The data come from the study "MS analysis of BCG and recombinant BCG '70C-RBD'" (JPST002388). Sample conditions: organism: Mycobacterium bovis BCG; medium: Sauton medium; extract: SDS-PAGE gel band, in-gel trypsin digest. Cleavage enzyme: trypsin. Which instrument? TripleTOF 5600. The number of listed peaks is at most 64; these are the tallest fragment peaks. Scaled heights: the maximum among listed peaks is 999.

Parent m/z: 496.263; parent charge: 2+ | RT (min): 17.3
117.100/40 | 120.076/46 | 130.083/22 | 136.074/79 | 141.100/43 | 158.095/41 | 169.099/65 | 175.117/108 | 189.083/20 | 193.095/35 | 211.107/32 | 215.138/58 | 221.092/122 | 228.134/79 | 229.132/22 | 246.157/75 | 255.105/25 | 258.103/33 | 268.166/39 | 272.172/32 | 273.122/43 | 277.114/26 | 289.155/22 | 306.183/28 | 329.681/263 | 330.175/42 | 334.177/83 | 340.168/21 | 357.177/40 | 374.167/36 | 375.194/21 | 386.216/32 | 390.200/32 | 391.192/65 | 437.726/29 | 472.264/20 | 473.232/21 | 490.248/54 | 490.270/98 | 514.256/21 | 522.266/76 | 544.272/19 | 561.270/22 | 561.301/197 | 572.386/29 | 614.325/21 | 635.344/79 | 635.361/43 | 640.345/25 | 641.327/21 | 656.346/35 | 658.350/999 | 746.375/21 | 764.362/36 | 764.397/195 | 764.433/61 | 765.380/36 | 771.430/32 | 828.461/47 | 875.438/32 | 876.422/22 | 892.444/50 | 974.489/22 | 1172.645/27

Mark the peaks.
* 136.074 = Y immonium
* 158.095 = y1-NH3
* 169.099 = internal-PA
* 175.117 = y1
* 193.095 = a2
* 221.092 = b2
* 268.166 = internal-GIP
* 273.122 = y2-NH3
* 306.183 = a3
* 329.681 = y6^2+
* 334.177 = b3
* 374.167 = y3-NH3
* 386.216 = y7^2+
* 391.192 = y3
* 473.232 = y4-NH3
* 490.270 = y4
* 544.272 = y5-NH3
* 561.301 = y5
* 640.345 = y6-H2O
* 641.327 = y6-NH3
* 658.350 = y6
* 771.430 = y7
* 828.461 = y8

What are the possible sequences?
YGIPAVTDR
Estimated confidence: confident, 99%

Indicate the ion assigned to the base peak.
m/z 658.350 is identified as y6, representing the last 6 residues (PAVTDR), charge 1+.

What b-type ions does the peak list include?
b2 and b3.

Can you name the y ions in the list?
y1, y3, y4, y5, y6, y7 and y8.

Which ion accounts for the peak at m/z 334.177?
Peak at m/z 334.177, assigned b3: the first 3 residues (YGI), charge 1+.